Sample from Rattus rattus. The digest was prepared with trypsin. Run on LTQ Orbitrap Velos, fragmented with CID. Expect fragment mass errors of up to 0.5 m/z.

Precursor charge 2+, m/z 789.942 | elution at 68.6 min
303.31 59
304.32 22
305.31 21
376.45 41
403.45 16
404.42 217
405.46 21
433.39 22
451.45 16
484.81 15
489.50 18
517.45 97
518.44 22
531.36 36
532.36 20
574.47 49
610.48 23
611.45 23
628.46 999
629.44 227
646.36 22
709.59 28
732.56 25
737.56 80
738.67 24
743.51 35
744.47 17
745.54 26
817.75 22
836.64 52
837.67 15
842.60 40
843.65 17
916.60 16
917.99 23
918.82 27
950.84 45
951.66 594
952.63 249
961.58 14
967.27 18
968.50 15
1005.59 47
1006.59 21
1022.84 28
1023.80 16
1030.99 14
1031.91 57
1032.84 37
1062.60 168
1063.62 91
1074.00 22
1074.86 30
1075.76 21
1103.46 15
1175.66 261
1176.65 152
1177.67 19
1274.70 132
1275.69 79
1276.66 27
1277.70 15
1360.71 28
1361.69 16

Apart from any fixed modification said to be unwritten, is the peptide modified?
Yes. Present: an iTRAQ 8-plex tag on the N-terminus.

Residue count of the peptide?
Peptide length = 12 residues.

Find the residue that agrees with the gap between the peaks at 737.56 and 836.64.
Peak-to-peak difference 99.08; matches valine (V), residue mass 99.07.

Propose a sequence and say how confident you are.
1. [+304.2054]-VLGYVDPVEAGR (secure, 99%)

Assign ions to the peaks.
628.46 is y6 | 951.66 is b6 | 1175.66 is y11 | 952.63 is b6+i | 629.44 is y6+i | 404.42 is b1 | 1062.60 is y10 | 1176.65 is y11+i | 517.45 is b2 | 1063.62 is y10+i | 737.56 is b4 | 303.31 is y3 | 836.64 is b5 | 574.47 is b3 | 1005.59 is y9 | 376.45 is a1 | 842.60 is y8 | 531.36 is y5 | 743.51 is y7 | 709.59 is a4 | 738.67 is b4+i | 611.45 is y6-NH3 | 610.48 is y6-H2O | 518.44 is b2+i | 1006.59 is y9+i | 405.46 is b1+i | 489.50 is a2 | 843.65 is y8+i | 744.47 is y7+i | 837.67 is b5+i

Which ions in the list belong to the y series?
y3, y5, y6, y7, y8, y9, y10 and y11.

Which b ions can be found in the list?
b1, b2, b3, b4, b5 and b6.